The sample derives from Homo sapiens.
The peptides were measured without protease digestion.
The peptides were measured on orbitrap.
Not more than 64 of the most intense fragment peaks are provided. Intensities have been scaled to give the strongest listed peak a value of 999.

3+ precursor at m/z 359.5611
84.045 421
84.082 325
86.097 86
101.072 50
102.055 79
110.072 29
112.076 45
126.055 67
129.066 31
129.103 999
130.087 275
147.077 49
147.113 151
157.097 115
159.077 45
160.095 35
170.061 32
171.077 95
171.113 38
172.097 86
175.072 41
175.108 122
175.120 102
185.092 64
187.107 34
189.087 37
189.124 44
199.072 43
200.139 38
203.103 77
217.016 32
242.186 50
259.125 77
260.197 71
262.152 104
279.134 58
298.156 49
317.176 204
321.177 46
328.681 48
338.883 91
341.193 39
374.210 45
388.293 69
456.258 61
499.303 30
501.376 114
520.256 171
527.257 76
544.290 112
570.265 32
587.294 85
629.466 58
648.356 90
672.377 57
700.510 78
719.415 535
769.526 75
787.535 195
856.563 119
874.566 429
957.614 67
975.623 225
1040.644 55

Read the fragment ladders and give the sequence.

The precursor appears at m/z 359.5611 with charge 3+; its neutral mass is 1075.661 Da.

The y ions, taken from the C-terminus, build up from water plus a proton (19.018):
y1 147.113: +128.095 = K
y2 260.197: +113.084 = L/I
y3 388.293: +128.096 = K
y4 501.376: +113.083 = L/I
y5 629.466: +128.090 = K
y6 700.510: +71.044 = A
y7 787.535: +87.025 = S
y8 874.566: +87.031 = S
y9 975.623: +101.057 = T
Difference between MH+ and the last y ion: 101.05 = T

The match is TTSSAKIKLK (calculated mass 1075.660 Da). The steps do not tell L from I, so the letters chosen there are not shown by the ladders.

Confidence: 0.99
Peaks accounted for: 84.082 [Imm-K-NH3]; 86.097 [Imm-L/I]; 129.103 [y1-H2O+]; 130.087 [y1-NH3+]; 147.113 [y1+]; 175.108 [a2+]; 185.092 [b2-H2O+]; 203.103 [b2+]; 242.186 [y2-H2O+]; 260.197 [y2+]; 388.293 [y3+]; 501.376 [y4+]; 629.466 [y5+]; 700.510 [y6+]; 769.526 [y7-H2O+]; 787.535 [y7+]; 856.563 [y8-H2O+]; 874.566 [y8+]; 957.614 [y9-H2O+]; 975.623 [y9+]